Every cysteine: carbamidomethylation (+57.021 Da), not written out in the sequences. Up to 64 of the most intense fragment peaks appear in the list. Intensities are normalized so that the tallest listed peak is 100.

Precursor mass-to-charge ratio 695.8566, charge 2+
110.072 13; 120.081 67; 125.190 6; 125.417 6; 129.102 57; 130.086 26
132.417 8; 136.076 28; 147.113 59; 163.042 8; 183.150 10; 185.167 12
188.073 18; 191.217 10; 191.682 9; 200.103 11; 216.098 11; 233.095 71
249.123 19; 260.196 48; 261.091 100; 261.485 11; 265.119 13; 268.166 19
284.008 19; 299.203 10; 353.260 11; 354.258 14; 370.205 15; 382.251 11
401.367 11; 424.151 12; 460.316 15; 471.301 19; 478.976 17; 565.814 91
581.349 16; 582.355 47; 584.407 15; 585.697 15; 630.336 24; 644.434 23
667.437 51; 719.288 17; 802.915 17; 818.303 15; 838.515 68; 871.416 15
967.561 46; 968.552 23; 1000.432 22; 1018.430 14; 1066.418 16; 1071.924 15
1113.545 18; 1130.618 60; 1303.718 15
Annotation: 147.113 y1 +K | 260.196 y2 +L | 460.316 y4 +SL | 644.434 y6 +AL | 838.515 y8 +GH | 967.561 y9 +E | 1130.618 y10 +Y | 565.814 y10++ | 630.336 y11++ +E | 261.091 b2 +ME | 424.151 b3 +Y | 818.303 b7 | 1018.430 b9 +LS | 129.102 y1-H2O | 130.086 y1-NH3 | 382.251 y7-H2O++ | 1000.432 b9-H2O | 233.095 a2 | 110.072 imm(H) | 136.076 imm(Y)
Top candidate: MEYEGHALSLLK (99%)
Modified residues: none
Theoretical neutral mass: 1389.6962 Da
Intensity explained: 56%
Protein match: Ceramide kinase-like protein (CERKL, Q49MI3)
Position in protein: 206-217

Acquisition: Source species: Homo sapiens. MS2 fragmentation method: HCD.